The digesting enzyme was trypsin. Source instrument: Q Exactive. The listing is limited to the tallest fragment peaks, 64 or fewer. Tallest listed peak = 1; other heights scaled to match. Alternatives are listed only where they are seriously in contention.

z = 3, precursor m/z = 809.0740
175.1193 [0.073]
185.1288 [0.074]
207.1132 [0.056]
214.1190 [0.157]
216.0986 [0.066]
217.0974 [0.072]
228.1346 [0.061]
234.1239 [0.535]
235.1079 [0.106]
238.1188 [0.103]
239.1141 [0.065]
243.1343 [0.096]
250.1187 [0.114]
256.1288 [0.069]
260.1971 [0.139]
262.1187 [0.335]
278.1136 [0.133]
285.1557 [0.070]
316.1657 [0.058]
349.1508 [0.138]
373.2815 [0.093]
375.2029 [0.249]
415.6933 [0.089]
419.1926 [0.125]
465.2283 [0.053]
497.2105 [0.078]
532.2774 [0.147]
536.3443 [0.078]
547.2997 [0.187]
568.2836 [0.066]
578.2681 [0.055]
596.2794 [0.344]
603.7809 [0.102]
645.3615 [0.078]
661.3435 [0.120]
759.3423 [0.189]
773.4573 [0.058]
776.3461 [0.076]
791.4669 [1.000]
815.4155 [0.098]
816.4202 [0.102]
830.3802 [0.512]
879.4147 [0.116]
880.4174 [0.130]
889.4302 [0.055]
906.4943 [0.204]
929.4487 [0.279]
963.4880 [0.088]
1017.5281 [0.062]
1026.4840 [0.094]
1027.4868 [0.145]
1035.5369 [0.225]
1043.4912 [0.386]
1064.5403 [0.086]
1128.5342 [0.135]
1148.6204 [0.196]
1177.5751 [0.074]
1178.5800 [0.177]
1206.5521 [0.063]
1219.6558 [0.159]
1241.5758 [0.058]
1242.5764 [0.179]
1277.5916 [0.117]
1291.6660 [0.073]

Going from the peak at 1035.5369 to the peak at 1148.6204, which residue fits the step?
Gap 113.0835: leucine or isoleucine (L/I), residue mass 113.0841.

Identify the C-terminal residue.
Lysine, written K.

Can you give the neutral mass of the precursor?
That works out to 2424.200 Da: (m/z − 1.00728) × 3.

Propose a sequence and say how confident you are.
HTGSNVYAVNYALEDPGTYILK
Est. probability: 99%
Next best: none

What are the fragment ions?
- y2, 260.20
- y3, 373.28
- y4, 536.34
- y7, 791.47
- y8, 906.49
- y9, 1035.54
- y10, 1148.62
- y11, 1219.66
- b2, 239.11
- b5, 497.21
- b6, 596.28
- b7, 759.34
- b8, 830.38
- b8 2+, 415.69
- b9, 929.45
- b9 2+, 465.23
- b10, 1043.49
- b11, 1206.55
- b11 2+, 603.78
- b12, 1277.59
- y7-H2O, 773.46
- y9-H2O, 1017.53
- b6-H2O, 578.27
- a6, 568.28
- int(AL), 185.13
- int(YA-CO), 207.11
- int(NV), 214.12
- int(YA), 235.11
- int(PGT-H2O), 238.12
- int(LE), 243.13
- int(NY-CO), 250.12
- int(PGT), 256.13
- int(NY), 278.11
- int(AVN), 285.16
- int(NYA), 349.15
- int(PGTY), 419.19
- int(PGTYI), 532.28
- int(PGTYIL), 645.36
Probably mixed in: NFLNTFAM[+15.9949]NPQFR (2+, m/z 808.39): y1 175.12, b2 262.12, b3 375.20, y4 547.30, y5 661.34, y7 879.41, y8 1026.48, y10 1241.58